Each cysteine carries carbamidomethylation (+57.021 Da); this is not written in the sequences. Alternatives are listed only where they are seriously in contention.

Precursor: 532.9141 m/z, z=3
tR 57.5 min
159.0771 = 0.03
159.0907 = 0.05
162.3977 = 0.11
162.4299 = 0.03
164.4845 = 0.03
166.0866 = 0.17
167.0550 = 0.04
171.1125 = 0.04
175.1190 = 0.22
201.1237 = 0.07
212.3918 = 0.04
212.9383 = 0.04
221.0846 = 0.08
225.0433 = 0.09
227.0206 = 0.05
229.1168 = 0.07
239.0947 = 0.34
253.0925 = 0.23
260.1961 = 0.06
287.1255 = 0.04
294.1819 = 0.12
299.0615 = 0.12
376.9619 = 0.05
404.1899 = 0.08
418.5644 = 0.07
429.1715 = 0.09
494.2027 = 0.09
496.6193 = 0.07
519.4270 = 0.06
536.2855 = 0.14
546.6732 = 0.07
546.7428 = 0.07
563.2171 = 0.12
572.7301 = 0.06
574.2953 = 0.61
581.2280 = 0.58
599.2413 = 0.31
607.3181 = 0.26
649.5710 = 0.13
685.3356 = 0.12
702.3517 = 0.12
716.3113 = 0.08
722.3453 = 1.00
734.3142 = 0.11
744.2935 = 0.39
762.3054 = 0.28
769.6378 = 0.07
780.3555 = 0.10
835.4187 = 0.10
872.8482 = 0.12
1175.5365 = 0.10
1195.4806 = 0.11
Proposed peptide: HDSATSYIDAGNAFK [secure]
Modifications: none
Molecular formula: C69H101N19O25
Precursor error: -0.7 ppm
Explained intensity: 48%
Backbone bonds with an ion: 7 of 14
Observed mass: 1595.720 Da
Order not shown by the fragments: H1-D2, S3-S6, G11-A13, F14-K15
Ion assignments: 159.0771 (int SA) | 201.1237 (int ID-CO) | 229.1168 (int ID) | 253.0925 (b2) | 294.1819 (y2) | 494.2027 (b5-H2O) | 536.2855 (y5) | 581.2280 (b6-H2O) | 599.2413 (b6) | 607.3181 (y6) | 722.3453 (y7) | 734.3142 (a7) | 744.2935 (b7-H2O) | 762.3054 (b7)

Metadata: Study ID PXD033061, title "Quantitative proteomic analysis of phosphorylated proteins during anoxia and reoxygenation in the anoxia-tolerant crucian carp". The sample originates from Carassius carassius. Conditions of this sample: material: brain; extract: phosphopeptides (TiO2 enrichment). Digestion of the proteins employed trypsin. Mass spectrometer used: Q Exactive.